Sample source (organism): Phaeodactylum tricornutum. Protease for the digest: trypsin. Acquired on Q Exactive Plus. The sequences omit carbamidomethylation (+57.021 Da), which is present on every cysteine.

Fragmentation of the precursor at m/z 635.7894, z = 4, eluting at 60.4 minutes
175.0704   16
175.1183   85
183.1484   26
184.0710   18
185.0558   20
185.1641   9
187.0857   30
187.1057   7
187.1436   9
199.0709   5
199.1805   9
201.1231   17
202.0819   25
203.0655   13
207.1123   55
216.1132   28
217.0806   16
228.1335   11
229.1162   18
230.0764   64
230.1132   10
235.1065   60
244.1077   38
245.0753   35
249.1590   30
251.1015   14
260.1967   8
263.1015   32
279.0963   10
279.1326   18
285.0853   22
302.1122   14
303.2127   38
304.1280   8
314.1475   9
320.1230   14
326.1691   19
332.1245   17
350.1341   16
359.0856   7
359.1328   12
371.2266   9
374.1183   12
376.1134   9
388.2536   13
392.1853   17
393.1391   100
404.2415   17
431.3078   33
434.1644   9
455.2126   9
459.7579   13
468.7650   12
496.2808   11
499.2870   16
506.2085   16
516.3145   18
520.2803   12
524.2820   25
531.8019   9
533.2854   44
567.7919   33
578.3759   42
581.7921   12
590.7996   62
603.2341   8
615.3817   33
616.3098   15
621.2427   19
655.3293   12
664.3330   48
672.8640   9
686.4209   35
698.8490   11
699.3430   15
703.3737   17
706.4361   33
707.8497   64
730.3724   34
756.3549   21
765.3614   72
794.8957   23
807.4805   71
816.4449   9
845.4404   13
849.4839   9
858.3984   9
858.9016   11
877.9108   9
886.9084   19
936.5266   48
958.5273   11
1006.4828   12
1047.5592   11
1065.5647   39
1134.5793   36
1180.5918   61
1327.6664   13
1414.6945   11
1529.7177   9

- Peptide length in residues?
  Residue count: 20.

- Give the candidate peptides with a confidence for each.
  NDYIDFGWDSFDEETQFKKR (0.99)

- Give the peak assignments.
  175.12 → y1
303.21 → y2
431.31 → y3
578.38 → y4
706.44 → y5
807.48 → y6
404.24 → y6++
936.53 → y7
468.77 → y7++
1065.56 → y8
533.29 → y8++
1180.59 → y9
590.80 → y9++
1327.67 → y10
664.33 → y10++
1414.69 → y11
707.85 → y11++
1529.72 → y12
765.36 → y12++
858.40 → y13++
886.91 → y14++
230.08 → b2
393.14 → b3
459.76 → y7-H2O++
1047.56 → y8-H2O
524.28 → y8-H2O++
581.79 → y9-H2O++
655.33 → y10-H2O++
698.85 → y11-H2O++
699.34 → y11-NH3++
756.35 → y12-H2O++
877.91 → y14-H2O++
376.11 → b3-NH3
603.23 → b5-H2O
202.08 → a2
175.07 → int. DS-CO
185.06 → int. DS-H2O
201.12 → int. ID-CO
203.07 → int. DS
207.11 → int. SF-CO
216.11 → int. GW-CO
217.08 → int. DE-CO
229.12 → int. ID
230.11 → int. TQ
235.11 → int. SF
244.11 → int. GW
245.08 → int. DE
251.10 → int. DY-CO
263.10 → int. DF
279.10 → int. DY
302.11 → int. WD
320.12 → int. DFG
332.12 → int. DSF-H2O
350.13 → int. DSF
359.13 → int. GWD
374.12 → int. DEE
858.90 → y13++ isotope

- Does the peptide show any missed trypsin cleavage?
  2 skipped, after K18 and K19.

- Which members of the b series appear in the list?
  b2 and b3.

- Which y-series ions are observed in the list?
  y1, y2, y3, y4, y5, y6, y7, y8, y9, y10, y11, y12, y13 and y14.